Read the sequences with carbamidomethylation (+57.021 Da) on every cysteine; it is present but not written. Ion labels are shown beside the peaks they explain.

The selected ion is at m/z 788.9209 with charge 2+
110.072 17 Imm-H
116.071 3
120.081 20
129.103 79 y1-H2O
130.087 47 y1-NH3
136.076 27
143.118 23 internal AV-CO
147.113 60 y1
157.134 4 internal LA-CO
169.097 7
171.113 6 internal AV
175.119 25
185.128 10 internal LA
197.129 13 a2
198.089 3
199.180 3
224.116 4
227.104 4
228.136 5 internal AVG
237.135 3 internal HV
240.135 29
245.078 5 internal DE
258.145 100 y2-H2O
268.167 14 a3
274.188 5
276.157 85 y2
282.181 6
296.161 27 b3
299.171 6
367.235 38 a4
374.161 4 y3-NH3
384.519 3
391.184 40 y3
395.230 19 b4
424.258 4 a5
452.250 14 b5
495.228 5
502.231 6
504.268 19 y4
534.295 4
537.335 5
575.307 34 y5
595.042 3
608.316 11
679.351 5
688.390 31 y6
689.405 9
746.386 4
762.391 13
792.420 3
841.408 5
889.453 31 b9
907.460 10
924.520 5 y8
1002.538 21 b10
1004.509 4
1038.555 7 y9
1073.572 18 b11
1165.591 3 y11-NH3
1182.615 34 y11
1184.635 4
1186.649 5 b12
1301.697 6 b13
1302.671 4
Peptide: (-17.03)-QLAVGSNHVLALDEK
Assignment confidence: 99%
Protein's organism: Sordaria macrospora | Observed mass: 1575.827 Da | Order not fixed by the main ion series: Q1-A3, H8-V9

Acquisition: Derived from Sordaria macrospora. The sample: material: mycelium, biotin affinity-enriched proteins; medium: Biomalt maize medium. Peptides were produced with trypsin as the protease. MS used: Q Exactive HF. Fragment peaks have been charge-reduced to 1+ wherever their charge could be determined.